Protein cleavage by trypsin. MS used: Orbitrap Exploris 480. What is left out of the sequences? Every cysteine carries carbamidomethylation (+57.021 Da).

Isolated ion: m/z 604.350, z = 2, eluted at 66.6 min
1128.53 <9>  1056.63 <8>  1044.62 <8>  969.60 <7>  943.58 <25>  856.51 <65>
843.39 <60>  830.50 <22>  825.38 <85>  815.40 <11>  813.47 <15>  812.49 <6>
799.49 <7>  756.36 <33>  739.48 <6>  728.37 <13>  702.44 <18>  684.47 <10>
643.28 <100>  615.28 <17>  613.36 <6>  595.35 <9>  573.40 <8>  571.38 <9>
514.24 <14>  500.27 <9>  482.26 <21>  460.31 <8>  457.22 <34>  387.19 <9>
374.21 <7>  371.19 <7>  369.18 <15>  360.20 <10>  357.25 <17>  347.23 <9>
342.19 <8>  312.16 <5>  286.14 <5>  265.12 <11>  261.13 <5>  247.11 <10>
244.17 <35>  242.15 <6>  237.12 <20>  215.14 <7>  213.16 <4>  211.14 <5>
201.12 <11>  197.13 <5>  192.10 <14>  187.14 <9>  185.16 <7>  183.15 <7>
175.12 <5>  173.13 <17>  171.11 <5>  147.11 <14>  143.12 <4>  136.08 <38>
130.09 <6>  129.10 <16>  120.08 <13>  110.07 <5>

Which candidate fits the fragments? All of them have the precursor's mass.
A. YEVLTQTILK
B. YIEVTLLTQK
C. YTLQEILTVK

C, that is, YTLQEILTVK. Matched b and y ion counts: 2 for A, 2 for B and 9 for C.

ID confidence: 0.99
Explained peaks: 129.10 is y_1-H2O; 130.09 is y_1-NH3; 136.08 is imm. Y; 147.11 is y_1; 237.12 is a_2; 247.11 is b_2-H2O; 265.12 is b_2; 347.23 is y_3; 360.20 is b_3-H2O; 371.19 is int LQE; 460.31 is y_4; 573.40 is y_5; 595.35 is prec-H2O²⁺; 702.44 is y_6; 812.49 is y_7-H2O; 813.47 is y_7-NH3; 830.50 is y_7; 943.58 is y_8; 1044.62 is y_9